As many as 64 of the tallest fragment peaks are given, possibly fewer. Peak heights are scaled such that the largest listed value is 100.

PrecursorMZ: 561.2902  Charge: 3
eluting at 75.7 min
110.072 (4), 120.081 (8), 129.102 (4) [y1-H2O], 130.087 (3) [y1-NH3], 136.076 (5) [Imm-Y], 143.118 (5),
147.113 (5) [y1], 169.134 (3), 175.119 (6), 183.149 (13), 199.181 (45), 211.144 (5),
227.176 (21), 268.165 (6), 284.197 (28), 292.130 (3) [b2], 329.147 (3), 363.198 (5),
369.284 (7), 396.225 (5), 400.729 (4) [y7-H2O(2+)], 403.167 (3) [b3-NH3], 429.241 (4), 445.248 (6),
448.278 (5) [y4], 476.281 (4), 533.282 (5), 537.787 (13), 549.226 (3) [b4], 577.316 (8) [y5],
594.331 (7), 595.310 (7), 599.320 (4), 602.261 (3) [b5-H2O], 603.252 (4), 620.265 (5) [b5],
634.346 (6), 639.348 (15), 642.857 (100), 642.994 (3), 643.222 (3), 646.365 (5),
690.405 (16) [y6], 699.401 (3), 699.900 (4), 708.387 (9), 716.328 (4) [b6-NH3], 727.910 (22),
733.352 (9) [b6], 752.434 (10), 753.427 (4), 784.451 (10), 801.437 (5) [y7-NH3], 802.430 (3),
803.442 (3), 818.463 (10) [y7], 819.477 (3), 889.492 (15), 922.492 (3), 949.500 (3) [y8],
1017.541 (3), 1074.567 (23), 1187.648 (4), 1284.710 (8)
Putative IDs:
1. QYQEALMQLESTLK: 99%
Precursor error: +5.6 ppm | Matched intensity: 18% | Bond coverage: 9 of 13 | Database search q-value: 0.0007 | Protein: Cytochrome P450 20A1 (Cyp20a1, Q8BKE6) | Position in protein: 223-236 | Species: Mus musculus | Precursor neutral mass: 1680.849 Da

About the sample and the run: Sample from Mus musculus. Sample details: material: primary myoblasts; genotype: floxed control (Tnf flox); time: 2 days differentiation; extract: cytoplasmic protein fraction. Proteins were digested with trypsin. Instrument used: Orbitrap Exploris 480. Fragmentation used: HCD.